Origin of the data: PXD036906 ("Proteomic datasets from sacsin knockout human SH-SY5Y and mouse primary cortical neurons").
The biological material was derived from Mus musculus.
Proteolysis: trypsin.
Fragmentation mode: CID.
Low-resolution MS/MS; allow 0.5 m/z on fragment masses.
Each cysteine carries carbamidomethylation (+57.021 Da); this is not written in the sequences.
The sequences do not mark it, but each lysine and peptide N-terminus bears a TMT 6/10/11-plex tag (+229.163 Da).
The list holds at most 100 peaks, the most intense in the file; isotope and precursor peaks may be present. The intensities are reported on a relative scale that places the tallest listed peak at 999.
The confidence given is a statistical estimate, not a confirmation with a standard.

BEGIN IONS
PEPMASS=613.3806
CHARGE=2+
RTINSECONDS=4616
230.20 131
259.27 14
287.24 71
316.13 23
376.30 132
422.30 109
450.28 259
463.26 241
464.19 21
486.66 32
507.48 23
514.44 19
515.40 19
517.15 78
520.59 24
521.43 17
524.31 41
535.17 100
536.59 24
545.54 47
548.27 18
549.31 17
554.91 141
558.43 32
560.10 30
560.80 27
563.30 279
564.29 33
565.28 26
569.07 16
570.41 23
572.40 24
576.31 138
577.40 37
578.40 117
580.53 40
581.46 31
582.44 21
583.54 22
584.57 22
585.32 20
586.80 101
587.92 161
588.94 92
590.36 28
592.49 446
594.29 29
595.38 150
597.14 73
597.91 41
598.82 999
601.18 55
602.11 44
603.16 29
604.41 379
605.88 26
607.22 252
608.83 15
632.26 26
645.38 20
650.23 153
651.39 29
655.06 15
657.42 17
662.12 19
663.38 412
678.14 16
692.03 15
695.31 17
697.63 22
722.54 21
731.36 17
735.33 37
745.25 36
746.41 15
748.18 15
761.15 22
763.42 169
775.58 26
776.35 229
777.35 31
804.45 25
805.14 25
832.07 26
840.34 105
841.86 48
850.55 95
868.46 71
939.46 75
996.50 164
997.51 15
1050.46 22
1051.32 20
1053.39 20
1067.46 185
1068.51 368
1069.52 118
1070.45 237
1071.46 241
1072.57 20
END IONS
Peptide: GYLSLSK
Probability correct: 0.99
Competing matches: nothing close
Formula: C51[13C]8H98N10[15N]2O15
Calculated mass: 1224.7484 Da
Matched intensity: 35%
Bond coverage: 6 of 6
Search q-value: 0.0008
Taxon: Mus musculus
Measured neutral mass: 1224.747 Da
Residues the ladder does not order: none
Peaks accounted for:
* 287.24 = b1
* 376.30 = y1
* 422.30 = a2
* 450.28 = b2
* 463.26 = y2
* 464.19 = y2 M+1
* 535.17 = a3
* 558.43 = y3-18
* 563.30 = b3
* 564.29 = b3 M+1
* 576.31 = y3
* 577.40 = y3 M+1
* 604.41 = precursor-18^2+
* 632.26 = b4-18
* 650.23 = b4
* 651.39 = b4 M+1
* 663.38 = y4
* 763.42 = b5
* 776.35 = y5
* 777.35 = y5 M+1
* 850.55 = b6
* 939.46 = y6